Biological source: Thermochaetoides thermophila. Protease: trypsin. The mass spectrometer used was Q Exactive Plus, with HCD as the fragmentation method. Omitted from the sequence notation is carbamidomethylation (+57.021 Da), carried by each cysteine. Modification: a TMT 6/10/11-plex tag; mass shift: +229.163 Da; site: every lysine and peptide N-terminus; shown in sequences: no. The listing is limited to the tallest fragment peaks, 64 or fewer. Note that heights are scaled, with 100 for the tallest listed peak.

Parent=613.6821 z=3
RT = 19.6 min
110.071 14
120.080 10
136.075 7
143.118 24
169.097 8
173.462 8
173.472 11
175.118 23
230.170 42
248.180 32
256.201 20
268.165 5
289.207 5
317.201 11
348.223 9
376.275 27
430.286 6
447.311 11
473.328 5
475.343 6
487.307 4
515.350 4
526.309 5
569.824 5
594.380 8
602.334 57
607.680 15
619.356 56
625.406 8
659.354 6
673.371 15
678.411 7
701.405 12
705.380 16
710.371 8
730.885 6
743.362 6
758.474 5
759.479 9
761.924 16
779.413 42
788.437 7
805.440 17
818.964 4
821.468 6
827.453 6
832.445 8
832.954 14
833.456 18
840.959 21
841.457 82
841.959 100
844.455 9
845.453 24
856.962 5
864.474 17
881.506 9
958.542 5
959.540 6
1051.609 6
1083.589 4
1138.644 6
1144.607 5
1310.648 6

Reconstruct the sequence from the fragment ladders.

The neutral mass of the precursor (m/z 613.6821, 3+) is 1838.024 Da.

The y ions, taken from the C-terminus, build up from water plus a proton (19.018):
y1 175.118: +156.100 = R
y(n) 881.506: +706.388 = an open gap
y(n) 1051.609: +170.103 = a gap, perhaps A + V, or G + L/I
y(n) 1138.644: +87.035 = S
Subtracting the last y ion from MH+: 700.39 = an open gap

b ions, from the N-terminus, starting at a proton (1.007):
b1 317.201: +316.194 = S with the terminal +229.16
b2 430.286: +113.085 = L/I
b3 487.307: +57.021 = G
b4 602.334: +115.027 = D
b5 701.405: +99.071 = V
b6 788.437: +87.032 = S
b7 845.453: +57.016 = G
b8 958.542: +113.089 = L/I
b(n) 1144.607: +186.065 = a gap, perhaps W, or A + D, or E + G
Interval from the last b ion to the full peptide (MH+ less H2O): 676.41 = an open gap

The complement of y 175.118 lies 520.31 from b 1144.607: a gap, perhaps K(+229.16) + Y

Partial sequence: SLGDVSGL[gap 186.065][gap 520.31]R. Each L may be isoleucine.

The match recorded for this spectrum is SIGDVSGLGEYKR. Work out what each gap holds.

- GE: calculated 186.064, observed 186.065
- YK(tmt): calculated 520.321, observed 520.31
Peptide mass: 1838.030 Da (calculated).

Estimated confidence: 0.99
Assigned peaks:
175.118	y1
348.223	y3^2
881.506	y5
1051.609	y7
526.309	y7^2
1138.644	y8
569.824	y8^2
619.356	y9^2
705.380	y11^2
761.924	y12^2
317.201	b1
430.286	b2
487.307	b3
602.334	b4
701.405	b5
788.437	b6
845.453	b7
958.542	b8
1144.607	b10
832.954	b12^2
515.350	y2-NH3
678.411	y3-NH3
864.474	y5-NH3
827.453	b7-H2O
289.207	a1
607.680	p-H2O^3
136.075	Imm-Y
230.170	cleaved tag
833.456	b12^2 isotope
959.540	b8 isotope